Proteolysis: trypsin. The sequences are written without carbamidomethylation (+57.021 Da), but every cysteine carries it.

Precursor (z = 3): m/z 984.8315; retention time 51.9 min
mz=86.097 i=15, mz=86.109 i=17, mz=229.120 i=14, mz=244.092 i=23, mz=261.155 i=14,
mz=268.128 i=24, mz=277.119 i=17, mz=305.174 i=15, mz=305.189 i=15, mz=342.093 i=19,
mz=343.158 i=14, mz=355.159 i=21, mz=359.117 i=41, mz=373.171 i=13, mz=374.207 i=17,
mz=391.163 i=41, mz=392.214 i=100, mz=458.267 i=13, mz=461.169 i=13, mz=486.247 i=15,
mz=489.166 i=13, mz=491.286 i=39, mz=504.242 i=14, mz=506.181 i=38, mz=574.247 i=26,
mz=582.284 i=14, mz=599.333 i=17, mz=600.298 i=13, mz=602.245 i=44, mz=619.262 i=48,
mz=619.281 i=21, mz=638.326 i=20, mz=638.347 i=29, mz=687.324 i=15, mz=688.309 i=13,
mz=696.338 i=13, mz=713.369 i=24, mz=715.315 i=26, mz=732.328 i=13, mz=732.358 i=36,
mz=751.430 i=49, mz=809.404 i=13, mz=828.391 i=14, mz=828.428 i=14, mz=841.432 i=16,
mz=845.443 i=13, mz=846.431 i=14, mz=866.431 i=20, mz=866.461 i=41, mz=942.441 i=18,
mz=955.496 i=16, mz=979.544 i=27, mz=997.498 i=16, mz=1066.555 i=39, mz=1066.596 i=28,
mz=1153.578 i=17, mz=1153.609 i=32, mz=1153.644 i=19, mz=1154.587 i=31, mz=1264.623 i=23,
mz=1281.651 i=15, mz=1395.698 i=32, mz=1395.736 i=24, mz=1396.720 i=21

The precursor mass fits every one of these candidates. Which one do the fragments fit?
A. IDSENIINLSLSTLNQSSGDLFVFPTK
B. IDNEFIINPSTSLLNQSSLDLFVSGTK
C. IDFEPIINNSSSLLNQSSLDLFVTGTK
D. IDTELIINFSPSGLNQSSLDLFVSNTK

The answer is B.

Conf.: 99%
Annotation: y4 = 392.214, y5 = 491.286, y6 = 638.347, y7 = 751.430, y8 = 866.461, y9 = 979.544, y10 = 1066.596, y11 = 1153.609, y12 = 1281.651, y13 = 1395.698, b2 = 229.120, b3 = 343.158, b5 = 619.281, b6 = 732.358, b7 = 845.443, y4-18 = 374.207, y12-17 = 1264.623, y16-17^2 = 846.431, b5-17 = 602.245, b7-17 = 828.428, b8-17 = 942.441, int(NE) = 244.092, int(EF) = 277.119, int(DNE) = 359.117, int(PSTS) = 373.171, int(NEF) = 391.163, int(NEFI) = 504.242, immonium L/I = 86.097